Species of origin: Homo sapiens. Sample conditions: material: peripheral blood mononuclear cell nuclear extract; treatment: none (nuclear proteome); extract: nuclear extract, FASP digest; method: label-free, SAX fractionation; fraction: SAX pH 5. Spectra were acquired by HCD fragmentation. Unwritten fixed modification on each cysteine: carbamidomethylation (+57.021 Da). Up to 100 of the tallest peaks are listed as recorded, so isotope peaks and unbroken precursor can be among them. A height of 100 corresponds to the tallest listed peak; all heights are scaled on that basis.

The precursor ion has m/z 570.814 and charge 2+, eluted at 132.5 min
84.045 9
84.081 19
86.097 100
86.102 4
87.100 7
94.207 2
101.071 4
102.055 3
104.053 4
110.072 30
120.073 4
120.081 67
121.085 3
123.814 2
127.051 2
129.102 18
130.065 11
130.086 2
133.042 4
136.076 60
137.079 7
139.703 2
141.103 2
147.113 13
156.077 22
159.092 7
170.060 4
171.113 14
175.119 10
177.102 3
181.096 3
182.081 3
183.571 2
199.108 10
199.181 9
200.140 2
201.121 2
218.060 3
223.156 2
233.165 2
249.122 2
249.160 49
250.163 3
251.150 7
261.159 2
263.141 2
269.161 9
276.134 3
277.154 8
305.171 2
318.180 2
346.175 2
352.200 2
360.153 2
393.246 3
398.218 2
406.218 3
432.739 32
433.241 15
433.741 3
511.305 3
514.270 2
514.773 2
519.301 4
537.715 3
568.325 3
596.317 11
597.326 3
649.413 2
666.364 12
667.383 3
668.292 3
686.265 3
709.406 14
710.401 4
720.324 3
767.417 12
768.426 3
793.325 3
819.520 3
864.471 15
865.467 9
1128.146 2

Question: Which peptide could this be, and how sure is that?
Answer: IYPTFLHLH, 99%

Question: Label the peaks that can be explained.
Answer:
mz,ion
86.097,imm. L/I
87.100,imm. L/I M+1
110.072,imm. H
120.081,imm. F
121.085,imm. F M+1
136.076,imm. Y
137.079,imm. Y M+1
156.077,y1+
171.113,PT-CO internal
181.096,PT-H2O internal
199.108,PT internal
233.165,FL-CO internal
249.122,TF internal
249.160,a2+
250.163,a2+ M+1
251.150,y2-H2O+
261.159,FL internal
269.161,y2+
277.154,b2+
346.175,PTF internal
398.218,FLH internal
406.218,y3+
432.739,y7++
433.241,y7++ M+1
433.741,y7++ M+2
511.305,FLHL internal
514.270,y8++
514.773,y8++ M+1
519.301,y4+
596.317,PTFLH internal
666.364,y5+
709.406,PTFLHL internal
767.417,y6+
768.426,y6+ M+1
864.471,y7+
865.467,y7+ M+1

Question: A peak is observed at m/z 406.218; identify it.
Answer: m/z 406.218 is due to y3+, that is, the last 3 residues (HLH), charge 1+.